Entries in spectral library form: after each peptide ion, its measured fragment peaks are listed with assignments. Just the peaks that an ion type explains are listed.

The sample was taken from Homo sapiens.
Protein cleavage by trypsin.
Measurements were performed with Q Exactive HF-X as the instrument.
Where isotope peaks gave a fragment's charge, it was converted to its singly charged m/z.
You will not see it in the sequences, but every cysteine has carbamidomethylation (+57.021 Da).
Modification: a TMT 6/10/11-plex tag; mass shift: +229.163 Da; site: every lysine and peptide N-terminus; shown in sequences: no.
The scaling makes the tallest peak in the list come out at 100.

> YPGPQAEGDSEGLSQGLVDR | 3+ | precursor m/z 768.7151
m=102.055 i=10 immonium E
m=175.119 i=45 y1
m=199.071 i=6 int(SE-H2O)
m=201.087 i=12 int(AE)
m=217.082 i=6 int(SE)
m=226.118 i=22 int(PQ)
m=230.170 i=32 intact tag
m=273.119 i=12 y2-NH3
m=274.103 i=7 int(SEG)
m=290.146 i=14 y2
m=365.238 i=13 a1
m=380.192 i=12 int(PGPQ)
m=389.214 i=15 y3
m=393.233 i=63 b1
m=502.298 i=5 y4
m=547.307 i=100 b3
m=559.319 i=30 y5
m=580.272 i=6 int(PGPQAE)
m=644.360 i=11 b4
m=687.378 i=12 y6
m=744.423 i=9 a5
m=772.419 i=63 b5
m=774.410 i=51 y7
m=815.460 i=6 a6
m=843.456 i=42 b6
m=887.494 i=10 y8
m=944.515 i=50 y9
m=972.498 i=16 b7
m=1073.557 i=12 y10
m=1144.546 i=9 b9
m=1160.590 i=17 y11
m=1332.637 i=14 y13
Probability correct: 99%

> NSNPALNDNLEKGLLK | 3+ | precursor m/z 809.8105
m=230.170 i=19 intact tag
m=344.213 i=5 b1
m=376.276 i=11 y1
m=403.250 i=1 a2
m=431.245 i=3 b2
m=489.360 i=3 y2
m=517.293 i=3 a3
m=545.288 i=12 b3
m=659.466 i=7 y4
m=713.378 i=4 b5
m=826.462 i=3 b6
m=1016.723 i=7 y5
m=1055.531 i=4 b8
m=1145.766 i=4 y6
m=1169.575 i=1 b9
m=1258.850 i=1 y7
m=1372.893 i=10 y8
m=1487.921 i=1 y9
m=1601.962 i=4 y10
m=1715.046 i=2 y11
m=1768.961 i=2 b12
m=1825.980 i=2 b13
m=1883.139 i=9 y13
m=1911.077 i=2 a14
m=1939.066 i=2 b14
m=1997.182 i=1 y14
m=2052.153 i=2 b15
m=2084.210 i=2 y15
m=2427.415 i=100 prec
Probability correct: 99%